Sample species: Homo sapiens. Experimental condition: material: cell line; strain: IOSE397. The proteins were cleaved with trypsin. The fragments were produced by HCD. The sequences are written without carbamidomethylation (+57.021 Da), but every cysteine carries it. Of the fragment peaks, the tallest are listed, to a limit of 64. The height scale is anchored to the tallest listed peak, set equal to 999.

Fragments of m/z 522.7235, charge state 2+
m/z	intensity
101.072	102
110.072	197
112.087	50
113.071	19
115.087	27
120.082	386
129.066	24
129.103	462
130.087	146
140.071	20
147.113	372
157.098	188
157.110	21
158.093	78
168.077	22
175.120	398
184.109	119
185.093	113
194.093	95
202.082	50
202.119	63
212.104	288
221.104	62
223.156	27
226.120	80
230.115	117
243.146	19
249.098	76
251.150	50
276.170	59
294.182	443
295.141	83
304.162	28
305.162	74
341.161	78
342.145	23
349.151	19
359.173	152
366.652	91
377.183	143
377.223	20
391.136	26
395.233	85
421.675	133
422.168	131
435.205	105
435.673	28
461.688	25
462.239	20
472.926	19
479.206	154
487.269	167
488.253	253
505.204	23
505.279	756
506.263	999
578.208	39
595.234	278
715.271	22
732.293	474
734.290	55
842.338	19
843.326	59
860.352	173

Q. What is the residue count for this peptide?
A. The peptide is 8 residues long.

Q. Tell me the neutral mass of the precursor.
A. The value is 1043.432 Da, the product of (m/z − 1.00728) and 2.

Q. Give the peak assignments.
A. 101.07: imm Q | 110.07: imm H | 112.09: imm R-NH3 | 157.10: a_2+ | 157.11: y_1-H2O+ | 158.09: y_1-NH3+ | 175.12: y_1+ | 185.09: b_2+ | 295.14: b_3-H2O+ | 304.16: y_2+ | 366.65: y_5++ | 421.68: y_6-H2O++ | 422.17: y_6-NH3++ | 435.21: y_3+ | 479.21: y_7++ | 578.21: y_4-NH3+ | 595.23: y_4+ | 715.27: y_5-NH3+ | 732.29: y_5+ | 842.34: y_6-H2O+ | 843.33: y_6-NH3+ | 860.35: y_6+

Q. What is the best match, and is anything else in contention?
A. SPQHCMER
Confidence: 99%
Competing matches: none